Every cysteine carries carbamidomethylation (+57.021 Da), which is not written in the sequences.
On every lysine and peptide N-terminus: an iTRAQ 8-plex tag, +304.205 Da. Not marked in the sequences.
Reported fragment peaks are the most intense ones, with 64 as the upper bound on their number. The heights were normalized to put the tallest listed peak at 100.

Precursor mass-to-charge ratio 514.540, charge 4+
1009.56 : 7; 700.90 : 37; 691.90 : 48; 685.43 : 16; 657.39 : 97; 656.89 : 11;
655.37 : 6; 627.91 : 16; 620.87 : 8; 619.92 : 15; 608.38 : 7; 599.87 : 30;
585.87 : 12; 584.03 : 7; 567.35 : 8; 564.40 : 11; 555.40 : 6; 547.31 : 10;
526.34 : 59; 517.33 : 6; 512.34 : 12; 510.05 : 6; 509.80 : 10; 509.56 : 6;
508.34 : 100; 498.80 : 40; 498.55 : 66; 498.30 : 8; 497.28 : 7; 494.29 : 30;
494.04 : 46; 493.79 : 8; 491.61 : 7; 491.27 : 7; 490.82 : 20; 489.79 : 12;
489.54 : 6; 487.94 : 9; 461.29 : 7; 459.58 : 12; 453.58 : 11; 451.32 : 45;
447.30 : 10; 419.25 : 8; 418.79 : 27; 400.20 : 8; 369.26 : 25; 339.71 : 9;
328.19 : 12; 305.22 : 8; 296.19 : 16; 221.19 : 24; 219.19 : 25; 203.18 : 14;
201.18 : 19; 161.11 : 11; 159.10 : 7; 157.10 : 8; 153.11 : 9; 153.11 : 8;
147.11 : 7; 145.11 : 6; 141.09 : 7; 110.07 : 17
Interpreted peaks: y1+ at 451.32, y2+ at 508.34, y3+ at 655.37, y3++ at 328.19, b1++ at 369.26, b2++ at 418.79, b3++ at 447.30, b4++ at 490.82, b5++ at 526.34, b6++ at 599.87, b7++ at 657.39, b8++ at 700.90, y3-CH4SO++ at 296.19, b5-H2O++ at 517.33, b8-H2O++ at 691.90, parent-CH4SO++++ at 498.55, internal VG at 157.10, tag ion at 305.22, parent-CH4SO++++ isotope at 498.80
Putative peptide: KVGSAFDSM[Oxidation]GK, probability 90%
PTMs: oxidation on M9 | Molecular formula: C69[13C]21H151N22[15N]3O26S | Bond coverage: 10 of 10 | Measured neutral mass: 2054.131 Da

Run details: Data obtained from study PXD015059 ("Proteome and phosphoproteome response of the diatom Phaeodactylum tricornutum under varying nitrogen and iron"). This sample is of Phaeodactylum tricornutum origin. Experimental condition: material: cells; fraction: fraction 1. Measured on LTQ Orbitrap Velos.